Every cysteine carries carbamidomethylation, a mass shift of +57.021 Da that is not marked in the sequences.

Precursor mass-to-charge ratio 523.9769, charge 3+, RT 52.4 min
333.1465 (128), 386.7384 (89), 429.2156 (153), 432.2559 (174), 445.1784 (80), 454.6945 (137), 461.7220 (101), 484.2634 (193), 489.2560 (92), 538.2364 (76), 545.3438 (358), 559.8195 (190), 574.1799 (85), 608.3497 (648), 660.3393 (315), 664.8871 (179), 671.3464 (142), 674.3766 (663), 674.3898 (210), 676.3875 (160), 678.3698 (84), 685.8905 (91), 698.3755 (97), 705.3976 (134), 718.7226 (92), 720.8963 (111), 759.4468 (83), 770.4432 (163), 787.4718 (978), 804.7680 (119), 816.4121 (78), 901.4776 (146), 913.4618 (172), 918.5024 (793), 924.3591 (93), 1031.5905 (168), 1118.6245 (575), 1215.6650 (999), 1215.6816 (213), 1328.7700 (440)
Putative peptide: IQIPSIMLELEKR
Confidence in the match: 0.99
Monoisotopic mass: 1568.8960 Da
Precursor error: +8.2 ppm
Share of listed intensity explained: 61%
Taxon: Chryseobacterium nematophagum
Measured neutral mass: 1568.909 Da
Ion assignments: internal-PSIM (429.2156), y3 (432.2559), y4 (545.3438), y9^2 (559.8195), y10^2 (608.3497), y11^2 (664.8871), internal-PSIMLE (671.3464), y5 (674.3766), y6-NH3 (770.4432), y6 (787.4718), y7-NH3 (901.4776), y7 (918.5024), y8 (1031.5905), y9 (1118.6245), y10 (1215.6816), y11 (1328.7700)

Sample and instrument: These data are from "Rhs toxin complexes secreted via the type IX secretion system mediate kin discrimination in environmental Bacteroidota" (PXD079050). The sample material stems from Chryseobacterium nematophagum. The sample: material: culture supernatant (secreted proteins); time: overnight culture; extract: TCA precipitation. The protease used was trypsin. Acquisition was done on timsTOF HT.